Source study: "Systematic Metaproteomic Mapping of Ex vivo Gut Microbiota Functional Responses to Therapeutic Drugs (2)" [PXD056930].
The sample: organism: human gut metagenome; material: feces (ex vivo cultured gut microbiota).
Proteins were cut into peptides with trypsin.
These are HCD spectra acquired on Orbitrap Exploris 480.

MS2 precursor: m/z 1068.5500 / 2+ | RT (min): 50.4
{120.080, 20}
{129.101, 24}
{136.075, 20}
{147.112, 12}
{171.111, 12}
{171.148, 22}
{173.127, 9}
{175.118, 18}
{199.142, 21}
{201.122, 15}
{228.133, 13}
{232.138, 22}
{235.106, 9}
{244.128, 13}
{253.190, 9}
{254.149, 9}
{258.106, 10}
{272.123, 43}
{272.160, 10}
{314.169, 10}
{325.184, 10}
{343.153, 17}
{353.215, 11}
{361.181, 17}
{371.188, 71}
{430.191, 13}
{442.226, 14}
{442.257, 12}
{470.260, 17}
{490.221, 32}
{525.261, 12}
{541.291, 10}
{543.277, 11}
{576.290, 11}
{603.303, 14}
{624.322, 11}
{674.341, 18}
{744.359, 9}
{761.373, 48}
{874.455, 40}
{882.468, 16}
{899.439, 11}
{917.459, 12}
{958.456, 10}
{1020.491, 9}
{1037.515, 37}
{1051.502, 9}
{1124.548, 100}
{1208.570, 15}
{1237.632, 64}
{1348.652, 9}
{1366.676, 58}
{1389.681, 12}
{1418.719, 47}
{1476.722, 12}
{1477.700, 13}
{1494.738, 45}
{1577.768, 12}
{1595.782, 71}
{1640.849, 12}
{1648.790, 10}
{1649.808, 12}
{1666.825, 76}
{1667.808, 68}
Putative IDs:
1) VVDGVATQEISYLSAIEEGR 99%
Elemental formula: C92H150N24O34 | Theoretical neutral mass: 2135.0746 Da | Precursor mass error: +5.1 ppm | Explained intensity: 72% | Backbone bonds with an ion: 18 of 19 | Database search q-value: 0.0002
Peak labels: 1124.55 [y10], 1666.83 [y15], 371.19 [b4], 1595.78 [y14], 1237.63 [y11], 1366.68 [y12], 761.37 [y7], 1494.74 [y13], 272.12 [internal-VDG], 874.46 [y8], 1037.52 [y9], 490.22 [y4], 171.15 [a2], 232.14 [y2], 199.14 [b2], 136.08 [Y immonium], 175.12 [y1], 674.34 [y6], 361.18 [y3], 470.26 [b5], 201.12 [internal-IS], 603.30 [y5], 228.13 [internal-GVA], 1477.70 [y13-NH3], 430.19 [internal-ATQE], 1577.77 [y14-H2O], 1476.72 [y13-H2O], 171.11 [internal-VA], 899.44 [b9], 624.32 [b7-H2O], 541.29 [b6], 314.17 [b3], 272.16 [internal-VAT], 1648.79 [y15-H2O], 258.11 [internal-QE], 254.15 [internal-VAT-H2O], 1020.49 [y9-NH3], 1348.65 [y12-H2O], 173.13 [internal-IS-CO]